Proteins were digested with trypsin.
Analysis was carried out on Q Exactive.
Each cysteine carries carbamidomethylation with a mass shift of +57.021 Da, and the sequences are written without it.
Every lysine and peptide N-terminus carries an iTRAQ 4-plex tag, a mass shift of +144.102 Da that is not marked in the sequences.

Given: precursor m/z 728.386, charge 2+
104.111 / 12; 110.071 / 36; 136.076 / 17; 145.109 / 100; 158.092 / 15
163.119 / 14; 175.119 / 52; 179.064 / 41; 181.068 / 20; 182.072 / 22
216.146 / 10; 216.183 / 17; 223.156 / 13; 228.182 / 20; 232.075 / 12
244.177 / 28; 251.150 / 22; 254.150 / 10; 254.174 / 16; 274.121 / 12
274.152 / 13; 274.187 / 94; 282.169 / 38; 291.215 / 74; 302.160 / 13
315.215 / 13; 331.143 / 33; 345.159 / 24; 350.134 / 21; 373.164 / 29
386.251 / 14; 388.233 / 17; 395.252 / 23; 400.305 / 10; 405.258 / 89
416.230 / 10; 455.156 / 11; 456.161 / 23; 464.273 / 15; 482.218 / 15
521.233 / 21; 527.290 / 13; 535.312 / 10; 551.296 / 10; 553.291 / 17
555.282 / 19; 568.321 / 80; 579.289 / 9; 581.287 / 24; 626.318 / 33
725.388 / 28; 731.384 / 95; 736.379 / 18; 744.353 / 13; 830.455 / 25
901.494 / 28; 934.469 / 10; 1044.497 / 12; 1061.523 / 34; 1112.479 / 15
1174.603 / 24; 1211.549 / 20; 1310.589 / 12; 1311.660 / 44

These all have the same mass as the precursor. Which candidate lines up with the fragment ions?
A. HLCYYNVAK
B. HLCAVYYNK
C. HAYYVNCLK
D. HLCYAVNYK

Answer: B
A count of matched b and y ions gives 7 for A, 13 for B, 3 for C and 8 for D.

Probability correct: 0.99
Annotation: 110.071 immonium H | 136.076 immonium Y | 145.109 intact tag | 232.075 int CA | 254.174 a1+ | 274.121 int LC | 274.187 y1-NH3+ | 282.169 b1+ | 291.215 y1+ | 331.143 int CAV | 345.159 int LCA | 388.233 y2-NH3+ | 395.252 b2+ | 405.258 y2+ | 527.290 a3+ | 551.296 y3-NH3+ | 555.282 b3+ | 568.321 y3+ | 579.289 y8-NH3++ | 626.318 b4+ | 725.388 b5+ | 731.384 y4+ | 830.455 y5+ | 901.494 y6+ | 1044.497 y7-NH3+ | 1061.523 y7+ | 1174.603 y8+